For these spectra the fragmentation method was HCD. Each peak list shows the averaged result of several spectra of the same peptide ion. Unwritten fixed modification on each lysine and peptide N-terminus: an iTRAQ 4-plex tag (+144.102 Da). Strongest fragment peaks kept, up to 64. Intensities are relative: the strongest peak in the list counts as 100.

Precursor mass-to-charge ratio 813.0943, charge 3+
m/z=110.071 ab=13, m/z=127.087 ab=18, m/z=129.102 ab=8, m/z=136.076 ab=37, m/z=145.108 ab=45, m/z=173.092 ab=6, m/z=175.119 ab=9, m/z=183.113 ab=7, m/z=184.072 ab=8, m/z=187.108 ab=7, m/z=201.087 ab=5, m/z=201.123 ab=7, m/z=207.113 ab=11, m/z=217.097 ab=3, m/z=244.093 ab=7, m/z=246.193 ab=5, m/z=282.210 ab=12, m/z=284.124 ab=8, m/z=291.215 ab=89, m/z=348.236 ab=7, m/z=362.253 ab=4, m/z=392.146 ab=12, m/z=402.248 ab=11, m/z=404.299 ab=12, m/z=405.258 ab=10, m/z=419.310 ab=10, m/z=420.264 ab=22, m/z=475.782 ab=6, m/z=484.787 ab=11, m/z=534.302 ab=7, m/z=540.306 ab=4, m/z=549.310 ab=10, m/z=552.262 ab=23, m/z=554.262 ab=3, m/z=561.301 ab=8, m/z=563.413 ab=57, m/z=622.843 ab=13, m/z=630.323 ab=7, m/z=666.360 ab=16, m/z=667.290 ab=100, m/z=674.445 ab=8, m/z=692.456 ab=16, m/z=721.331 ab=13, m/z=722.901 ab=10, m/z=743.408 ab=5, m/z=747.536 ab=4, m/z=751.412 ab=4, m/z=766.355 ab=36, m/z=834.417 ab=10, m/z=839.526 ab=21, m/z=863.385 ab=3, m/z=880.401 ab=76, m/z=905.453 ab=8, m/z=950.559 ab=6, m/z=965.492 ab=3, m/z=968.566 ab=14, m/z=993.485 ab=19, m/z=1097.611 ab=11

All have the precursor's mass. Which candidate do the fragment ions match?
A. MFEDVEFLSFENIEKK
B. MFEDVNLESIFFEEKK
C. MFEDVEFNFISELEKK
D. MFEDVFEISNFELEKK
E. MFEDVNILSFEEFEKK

Chosen: E (MFEDVNILSFEEFEKK). Matching the b and y ions to the spectrum gives 7 for A, 12 for B, 7 for C, 7 for D and 18 for E.

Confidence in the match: 99%
Peak identities: 145.108 whole tag | 183.113 int LS-H2O | 201.123 int LS | 282.210 y(2)^2 | 291.215 y(1) | 392.146 int FED | 402.248 int EK | 420.264 y(4)^2 | 475.782 y(5)-H2O^2 | 484.787 y(5)^2 | 540.306 y(6)-H2O^2 | 549.310 y(6)^2 | 552.262 b(3) | 563.413 y(2) | 622.843 y(7)^2 | 666.360 y(8)^2 | 667.290 b(4) | 674.445 y(3)-H2O | 692.456 y(3) | 722.901 y(9)^2 | 766.355 b(5) | 839.526 y(4) | 880.401 b(6) | 950.559 y(5)-H2O | 965.492 a(7) | 968.566 y(5) | 993.485 b(7) | 1097.611 y(6)